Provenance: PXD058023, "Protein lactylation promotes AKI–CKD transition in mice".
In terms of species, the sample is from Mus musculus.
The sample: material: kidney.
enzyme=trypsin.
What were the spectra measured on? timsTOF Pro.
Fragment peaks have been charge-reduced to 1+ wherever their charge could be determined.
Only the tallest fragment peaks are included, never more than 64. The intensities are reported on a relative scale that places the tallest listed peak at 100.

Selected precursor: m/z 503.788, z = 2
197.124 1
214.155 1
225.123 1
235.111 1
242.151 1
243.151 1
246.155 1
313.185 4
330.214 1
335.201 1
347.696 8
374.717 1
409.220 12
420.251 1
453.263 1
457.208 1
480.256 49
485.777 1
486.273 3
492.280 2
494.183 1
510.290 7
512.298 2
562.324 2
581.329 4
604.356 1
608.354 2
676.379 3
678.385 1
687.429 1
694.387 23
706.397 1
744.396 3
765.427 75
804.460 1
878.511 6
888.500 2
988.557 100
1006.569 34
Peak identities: 246.155 = y2, 409.220 = y3, 480.256 = y4, 694.387 = y5, 347.696 = y5(2+), 765.427 = y6, 878.511 = y7, 242.151 = b2, 313.185 = b3, 225.123 = b2-17, 510.290 = b4-17, 581.329 = b5-17, 744.396 = b6-17, 214.155 = a2, 1006.569 = p
Top hit: QIAK(hib)AYAR (prob. 90%)
Mods: hydroxyisobutyrylation on K4 | Calculated mass: 1005.5607 Da | Explained intensity: 63% | Organism: Mus musculus